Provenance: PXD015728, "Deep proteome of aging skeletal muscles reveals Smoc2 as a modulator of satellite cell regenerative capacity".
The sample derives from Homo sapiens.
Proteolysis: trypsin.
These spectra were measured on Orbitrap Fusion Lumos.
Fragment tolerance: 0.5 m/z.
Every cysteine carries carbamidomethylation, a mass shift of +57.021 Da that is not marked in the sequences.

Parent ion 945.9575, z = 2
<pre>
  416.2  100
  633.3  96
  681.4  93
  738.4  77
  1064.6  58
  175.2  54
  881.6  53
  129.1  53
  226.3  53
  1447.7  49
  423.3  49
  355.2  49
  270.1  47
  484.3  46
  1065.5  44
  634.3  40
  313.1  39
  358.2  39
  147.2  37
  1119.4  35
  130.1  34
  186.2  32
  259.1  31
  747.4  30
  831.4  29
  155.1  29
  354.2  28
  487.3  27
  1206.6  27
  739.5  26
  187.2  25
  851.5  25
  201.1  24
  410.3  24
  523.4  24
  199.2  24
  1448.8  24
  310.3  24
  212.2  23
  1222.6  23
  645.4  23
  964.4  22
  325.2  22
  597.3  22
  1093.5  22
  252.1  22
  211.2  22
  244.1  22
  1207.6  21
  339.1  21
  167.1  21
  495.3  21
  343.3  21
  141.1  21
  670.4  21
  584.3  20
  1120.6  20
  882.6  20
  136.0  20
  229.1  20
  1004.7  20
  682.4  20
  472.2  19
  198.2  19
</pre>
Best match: GGAEEPGAEELLGPPAPGDK, high, 99%
Mods: none | Precursor error: -0.1 ppm | Bonds covered: 11 of 19 | Organism: Homo sapiens
Fragment assignments:
mz,ion
147.2,y1+
416.2,y4+
487.3,y5+
584.3,y6+
681.4,y7+
738.4,y8+
851.5,y9+
1093.5,y11+
1222.6,y12+
1447.7,y15+
186.2,b3+
129.1,y1-H2O+
244.1,y2-H2O+
682.4,y7+ isotope
739.5,y8+ isotope
1448.8,y15+ isotope